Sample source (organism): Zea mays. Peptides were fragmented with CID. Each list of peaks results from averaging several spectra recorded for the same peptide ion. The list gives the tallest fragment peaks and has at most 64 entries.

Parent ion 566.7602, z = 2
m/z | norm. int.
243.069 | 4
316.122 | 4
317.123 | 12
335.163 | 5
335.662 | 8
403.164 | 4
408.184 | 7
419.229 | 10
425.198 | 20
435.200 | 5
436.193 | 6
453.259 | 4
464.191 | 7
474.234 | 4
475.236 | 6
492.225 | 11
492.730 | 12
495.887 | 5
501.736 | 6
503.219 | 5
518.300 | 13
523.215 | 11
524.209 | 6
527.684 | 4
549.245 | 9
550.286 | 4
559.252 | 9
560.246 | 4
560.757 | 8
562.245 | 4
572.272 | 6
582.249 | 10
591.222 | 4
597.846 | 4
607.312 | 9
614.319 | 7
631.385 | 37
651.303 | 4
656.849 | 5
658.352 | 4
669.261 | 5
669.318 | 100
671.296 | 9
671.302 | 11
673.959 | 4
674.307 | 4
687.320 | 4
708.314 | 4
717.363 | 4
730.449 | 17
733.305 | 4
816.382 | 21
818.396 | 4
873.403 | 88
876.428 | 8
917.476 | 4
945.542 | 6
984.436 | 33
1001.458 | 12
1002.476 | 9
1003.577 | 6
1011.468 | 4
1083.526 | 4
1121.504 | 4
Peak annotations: 425.198: y3, 572.272: y4, 669.318: y5, 335.163: y5^2, 816.382: y6, 873.403: y7, 1001.458: y8, 317.123: b3, 464.191: b4, 708.314: b6, 651.303: y5-H2O, 984.436: y8-NH3, 492.225: y8-H2O^2, 492.730: y8-NH3^2, 436.193: a4, 408.184: internal-PFY, 523.215: internal-PFYD, 1002.476: y8 isotope
Peptide call: MQGFPFYDK
Certainty: 99%
Modified residues: none
Molecular formula: C54H73N11O14S
Order taken from the database: Y7-K9